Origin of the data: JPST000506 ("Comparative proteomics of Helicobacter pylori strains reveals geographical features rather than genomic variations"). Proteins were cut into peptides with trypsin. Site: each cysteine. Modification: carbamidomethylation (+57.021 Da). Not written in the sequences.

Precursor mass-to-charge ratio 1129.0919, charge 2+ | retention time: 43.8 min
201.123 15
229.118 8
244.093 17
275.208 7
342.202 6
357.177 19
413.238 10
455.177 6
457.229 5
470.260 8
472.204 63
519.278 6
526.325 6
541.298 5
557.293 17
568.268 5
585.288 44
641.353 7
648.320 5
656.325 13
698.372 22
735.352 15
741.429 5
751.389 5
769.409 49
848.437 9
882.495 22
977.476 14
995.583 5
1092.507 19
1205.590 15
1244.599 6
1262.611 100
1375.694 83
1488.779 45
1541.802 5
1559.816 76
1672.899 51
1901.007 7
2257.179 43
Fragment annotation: 275.208 y2, 519.278 y4, 648.320 y5, 735.352 y6, 848.437 y7, 977.476 y8, 1092.507 y9, 1205.590 y10, 1262.611 y11, 1375.694 y12, 1488.779 y13, 1559.816 y14, 1672.899 y15, 1901.007 y17, 229.118 b2, 357.177 b3, 472.204 b4, 585.288 b5, 698.372 b6, 769.409 b7, 882.495 b8, 995.583 b9, 1244.599 y11-H2O, 1541.802 y14-H2O, 455.177 b4-NH3, 201.123 a2, 557.293 a5, 2257.179 precursor, 244.093 internal QD, 342.202 internal DII, 413.238 internal DIIA, 470.260 internal LQDI
Peptide call: DLQDIIAILGLDELSEEDKK
Match confidence: 0.99
Precursor mass error: -2.0 ppm
Explained intensity: 94%
Protein match: ATP synthase subunit beta (atpD, P55988)
Taxon: Helicobacter pylori
Order not fixed by the main ion series: D1-L2, E17-D18